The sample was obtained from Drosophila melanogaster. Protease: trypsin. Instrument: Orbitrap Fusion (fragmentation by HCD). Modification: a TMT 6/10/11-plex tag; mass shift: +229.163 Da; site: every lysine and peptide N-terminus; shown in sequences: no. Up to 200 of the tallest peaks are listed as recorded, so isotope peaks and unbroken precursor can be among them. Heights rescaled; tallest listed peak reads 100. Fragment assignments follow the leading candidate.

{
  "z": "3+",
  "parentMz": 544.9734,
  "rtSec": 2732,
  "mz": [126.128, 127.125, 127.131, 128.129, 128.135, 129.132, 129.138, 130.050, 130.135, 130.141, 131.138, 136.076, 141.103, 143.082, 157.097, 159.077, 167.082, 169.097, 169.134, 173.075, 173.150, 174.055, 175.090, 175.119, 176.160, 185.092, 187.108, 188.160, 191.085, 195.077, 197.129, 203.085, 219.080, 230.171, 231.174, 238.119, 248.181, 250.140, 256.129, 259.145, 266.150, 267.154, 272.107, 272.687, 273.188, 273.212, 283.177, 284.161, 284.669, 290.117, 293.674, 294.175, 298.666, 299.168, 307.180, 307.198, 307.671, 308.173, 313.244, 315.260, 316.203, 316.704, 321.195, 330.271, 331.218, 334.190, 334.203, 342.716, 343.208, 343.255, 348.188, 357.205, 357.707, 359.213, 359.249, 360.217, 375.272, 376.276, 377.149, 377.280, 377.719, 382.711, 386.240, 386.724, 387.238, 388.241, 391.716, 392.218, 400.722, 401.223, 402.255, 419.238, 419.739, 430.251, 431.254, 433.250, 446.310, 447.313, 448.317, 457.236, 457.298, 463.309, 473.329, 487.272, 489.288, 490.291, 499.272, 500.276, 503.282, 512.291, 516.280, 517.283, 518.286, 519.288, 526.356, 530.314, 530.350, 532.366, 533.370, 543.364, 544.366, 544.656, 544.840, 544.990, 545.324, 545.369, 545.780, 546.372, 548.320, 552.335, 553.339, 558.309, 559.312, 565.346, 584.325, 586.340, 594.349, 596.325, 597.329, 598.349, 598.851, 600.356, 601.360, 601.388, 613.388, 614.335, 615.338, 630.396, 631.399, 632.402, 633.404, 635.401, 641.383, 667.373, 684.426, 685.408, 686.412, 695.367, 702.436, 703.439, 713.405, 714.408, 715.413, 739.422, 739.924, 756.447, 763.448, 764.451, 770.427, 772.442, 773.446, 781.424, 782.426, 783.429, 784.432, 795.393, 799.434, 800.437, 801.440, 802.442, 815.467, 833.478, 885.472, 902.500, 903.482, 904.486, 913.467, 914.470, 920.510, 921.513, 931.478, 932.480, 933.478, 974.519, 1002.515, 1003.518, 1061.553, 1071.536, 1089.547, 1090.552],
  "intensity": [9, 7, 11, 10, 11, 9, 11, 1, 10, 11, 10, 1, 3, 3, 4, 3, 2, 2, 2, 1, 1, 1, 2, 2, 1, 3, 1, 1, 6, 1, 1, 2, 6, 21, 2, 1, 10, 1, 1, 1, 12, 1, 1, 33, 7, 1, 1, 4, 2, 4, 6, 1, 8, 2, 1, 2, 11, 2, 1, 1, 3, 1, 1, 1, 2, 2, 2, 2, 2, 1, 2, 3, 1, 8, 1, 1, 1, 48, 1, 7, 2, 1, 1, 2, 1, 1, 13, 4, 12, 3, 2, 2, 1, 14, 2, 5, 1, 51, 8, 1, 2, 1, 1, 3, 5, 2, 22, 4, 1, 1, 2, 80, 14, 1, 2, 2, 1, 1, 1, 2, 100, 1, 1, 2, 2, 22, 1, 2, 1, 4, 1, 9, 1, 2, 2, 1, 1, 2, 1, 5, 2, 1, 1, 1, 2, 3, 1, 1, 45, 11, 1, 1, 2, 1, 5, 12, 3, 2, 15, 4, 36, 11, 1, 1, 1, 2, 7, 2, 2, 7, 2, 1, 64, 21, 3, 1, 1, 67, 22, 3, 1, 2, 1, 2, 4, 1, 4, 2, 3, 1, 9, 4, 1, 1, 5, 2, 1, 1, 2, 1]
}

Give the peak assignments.
y1 +K (376.276) | y2 +A (447.313) | y3²⁺ +P (272.687) | y4 +S (631.399) | y4²⁺ (316.203) | y5 +A (702.436) | y6 +M (833.478) | y7 +S (920.510) | b1 +E (359.213) | b2 +A (430.251) | b3 +S (517.283) | b4 +P (614.335) | b5 +V (713.405) | b6 +S (800.437) | b7 +M (931.478) | b8 +A (1002.515) | b9 +S (1089.547) | y1-NH3 (359.249) | y3-H2O (526.356) | y4-H2O (613.388) | y4-H2O²⁺ (307.198) | y5-H2O (684.426) | y5-NH3 (685.408) | y5-H2O²⁺ (342.716) | y5-NH3²⁺ (343.208) | y6-H2O (815.467) | y7-H2O (902.500) | y7-NH3 (903.482) | b3-H2O (499.272) | b4-H2O (596.325) | b6-H2O (782.426) | b7-H2O (913.467) | b9-H2O (1071.536) | a1 (331.218) | a2 (402.255) | a3 (489.288) | a4 (586.340) | a6 (772.442) | a8 (974.519) | a9 (1061.553) | internal PA-CO (141.103) | internal SP-CO (157.097) | internal AS (159.077) | internal SP-H2O (167.082) | internal PA (169.097) | internal PV-CO (169.134) | internal MA-CO (175.090) | internal SP (185.092) | internal VS (187.108) | internal SM-CO (191.085) | internal PV (197.129) | internal MA (203.085) | internal SM (219.080) | internal ASP-H2O (238.119) | internal ASP (256.129) | internal SPV-H2O (266.150) | internal SMA-H2O (272.107) | internal SPV (284.161) | internal SMA (290.117) | internal SMAS (377.149) | tag ion (230.171) | reporter (126.128) | reporter (127.125) | reporter (127.131) | reporter (128.129) | reporter (128.135) | reporter (129.132) | reporter (129.138) | reporter (130.135) | reporter (130.141) | reporter (131.138) | tag ion iso1 (231.174) | internal SPV-H2O iso1 (267.154) | y3²⁺ iso1 (273.188) | y4²⁺ iso1 (316.704) | b1 iso1 (360.217) | y1 iso1 (377.280) | b2 iso1 (431.254) | y2 iso1 (448.317) | a3 iso1 (490.291) | b3-H2O iso1 (500.276) | b3 iso1 (518.286) | b3 iso2 (519.288) | b4-H2O iso1 (597.329) | b4 iso1 (615.338) | y4 iso1 (632.402) | y4 iso2 (633.404) | y5-NH3 iso1 (686.412) | y5 iso1 (703.439) | b5 iso1 (714.408) | b5 iso2 (715.413) | a6 iso1 (773.446) | b6-H2O iso1 (783.429) | b6-H2O iso2 (784.432) | b6 iso1 (801.440) | b6 iso2 (802.442) | y7-NH3 iso1 (904.486) | b7-H2O iso1 (914.470) | y7 iso1 (921.513) | b7 iso1 (932.480) | b7 iso2 (933.478) | b8 iso1 (1003.518) | b9 iso1 (1090.552)

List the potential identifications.
EASPVSMASPAK
Match confidence: 0.99

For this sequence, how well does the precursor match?
That is an error of +1.5 ppm, since the calculated m/z is 544.9726.

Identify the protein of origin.
Bifunctional glutamate/proline--tRNA ligase (GluProRS, P28668), residues 1108 to 1119 (shared; other genes: 1).

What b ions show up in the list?
b1, b2, b3, b4, b5, b6, b7, b8 and b9.